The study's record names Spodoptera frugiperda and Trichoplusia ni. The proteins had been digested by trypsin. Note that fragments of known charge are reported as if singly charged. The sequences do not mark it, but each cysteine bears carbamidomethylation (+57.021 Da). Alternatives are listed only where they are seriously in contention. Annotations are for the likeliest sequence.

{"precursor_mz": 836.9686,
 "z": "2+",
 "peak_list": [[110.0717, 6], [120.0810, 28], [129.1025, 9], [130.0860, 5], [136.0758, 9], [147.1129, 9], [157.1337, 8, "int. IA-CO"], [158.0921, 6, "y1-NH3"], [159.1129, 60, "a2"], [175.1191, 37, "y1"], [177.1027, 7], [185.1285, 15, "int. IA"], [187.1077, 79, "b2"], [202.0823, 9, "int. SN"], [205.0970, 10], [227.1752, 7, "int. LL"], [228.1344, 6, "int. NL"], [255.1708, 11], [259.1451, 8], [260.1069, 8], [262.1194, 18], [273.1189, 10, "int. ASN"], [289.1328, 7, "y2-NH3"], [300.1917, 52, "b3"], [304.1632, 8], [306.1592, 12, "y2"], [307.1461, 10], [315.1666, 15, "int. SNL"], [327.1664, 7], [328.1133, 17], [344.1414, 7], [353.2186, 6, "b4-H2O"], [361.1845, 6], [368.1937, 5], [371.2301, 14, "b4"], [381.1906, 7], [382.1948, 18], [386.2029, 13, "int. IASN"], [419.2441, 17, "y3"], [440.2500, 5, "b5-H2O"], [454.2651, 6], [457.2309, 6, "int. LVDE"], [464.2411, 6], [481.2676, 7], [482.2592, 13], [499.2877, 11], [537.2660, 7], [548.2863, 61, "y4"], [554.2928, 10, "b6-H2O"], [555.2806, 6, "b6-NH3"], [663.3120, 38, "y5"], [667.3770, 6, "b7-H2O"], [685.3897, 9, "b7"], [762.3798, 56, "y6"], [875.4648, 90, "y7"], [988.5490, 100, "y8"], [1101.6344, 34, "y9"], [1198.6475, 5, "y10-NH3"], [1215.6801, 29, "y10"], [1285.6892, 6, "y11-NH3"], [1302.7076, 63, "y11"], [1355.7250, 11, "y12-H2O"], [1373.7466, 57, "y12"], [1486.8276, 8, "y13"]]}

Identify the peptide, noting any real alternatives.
{"SVIASNLLLVDEIMR": "99%"}